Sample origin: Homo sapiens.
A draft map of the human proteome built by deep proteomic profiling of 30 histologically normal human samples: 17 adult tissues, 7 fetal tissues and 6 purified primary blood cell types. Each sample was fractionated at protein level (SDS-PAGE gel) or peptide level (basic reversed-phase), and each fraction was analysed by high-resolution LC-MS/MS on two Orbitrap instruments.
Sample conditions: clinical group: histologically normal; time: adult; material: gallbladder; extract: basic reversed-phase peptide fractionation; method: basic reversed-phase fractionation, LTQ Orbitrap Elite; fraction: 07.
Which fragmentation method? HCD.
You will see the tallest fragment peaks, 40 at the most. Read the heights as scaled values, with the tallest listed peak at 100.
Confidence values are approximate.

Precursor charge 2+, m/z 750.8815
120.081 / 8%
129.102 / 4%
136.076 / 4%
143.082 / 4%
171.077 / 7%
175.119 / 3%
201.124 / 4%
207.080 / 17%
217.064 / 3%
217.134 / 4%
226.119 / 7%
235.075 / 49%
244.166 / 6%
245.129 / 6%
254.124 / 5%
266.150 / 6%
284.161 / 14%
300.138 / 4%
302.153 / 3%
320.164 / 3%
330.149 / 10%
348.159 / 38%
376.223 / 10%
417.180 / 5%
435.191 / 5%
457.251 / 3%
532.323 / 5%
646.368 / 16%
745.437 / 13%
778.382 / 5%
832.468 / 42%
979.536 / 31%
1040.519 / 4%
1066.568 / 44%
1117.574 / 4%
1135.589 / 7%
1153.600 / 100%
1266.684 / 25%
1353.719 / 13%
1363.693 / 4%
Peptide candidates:
- M(ox)SLSSFSVNRPFL 0.99
Mods: oxidation on M1
Elemental formula: C67H105N17O20S
Theoretical neutral mass: 1499.7443 Da
Mass error: +2.8 ppm
Matched intensity: 88%
Backbone bonds with an ion: 10 of 12
Protein: Alpha-2-antiplasmin (SERPINF2, P08697)
Position in protein: 404-416
Precursor neutral mass: 1499.748 Da
Annotation: 120.081 = immonium F | 171.077 = b2-CH4SO | 201.124 = int. SL | 207.080 = a2 | 217.064 = b2-H2O | 217.134 = int. PF-CO | 235.075 = b2 | 245.129 = int. PF | 284.161 = b3-CH4SO | 320.164 = a3 | 330.149 = b3-H2O | 348.159 = b3 | 376.223 = y3 | 417.180 = b4-H2O | 435.191 = b4 | 457.251 = int. SVNR | 532.323 = y4 | 646.368 = y5 | 745.437 = y6 | 832.468 = y7 | 979.536 = y8 | 1066.568 = y9 | 1135.589 = y10-H2O | 1153.600 = y10 | 1266.684 = y11 | 1353.719 = y12